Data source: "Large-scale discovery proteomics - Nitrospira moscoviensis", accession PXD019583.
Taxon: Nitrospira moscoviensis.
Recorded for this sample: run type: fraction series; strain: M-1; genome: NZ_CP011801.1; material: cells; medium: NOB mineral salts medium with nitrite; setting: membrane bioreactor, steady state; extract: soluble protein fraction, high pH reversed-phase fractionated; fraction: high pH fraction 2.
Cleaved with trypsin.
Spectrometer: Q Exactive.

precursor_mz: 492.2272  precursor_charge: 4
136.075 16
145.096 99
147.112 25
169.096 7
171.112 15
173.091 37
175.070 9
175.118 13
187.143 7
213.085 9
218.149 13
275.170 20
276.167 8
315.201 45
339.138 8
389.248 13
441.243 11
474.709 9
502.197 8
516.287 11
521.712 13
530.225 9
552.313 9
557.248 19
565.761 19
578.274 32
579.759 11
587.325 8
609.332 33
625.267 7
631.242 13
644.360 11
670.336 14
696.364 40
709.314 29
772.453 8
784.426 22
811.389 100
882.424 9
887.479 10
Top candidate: GGSHYEKDGQVVMSSEGAK, 0.99
Modifications: none
Molecular formula: C81H128N24O31S
Monoisotopic mass: 1964.8898 Da
Matched intensity: 25%
Bonds covered: 10 of 18
Protein match: Lipoprotein (NITMOv2_1899, A0A0K2GBS1)
Precursor neutral mass: 1964.880 Da
Peak annotations:
y1: 147.112
y2: 218.149
y3: 275.170
y6: 578.274
y7: 709.314
b4: 339.138
b5: 502.197
b6: 631.242
b10²⁺: 530.225
b11²⁺: 579.759
b10-NH3²⁺: 521.712
Imm-Y: 136.075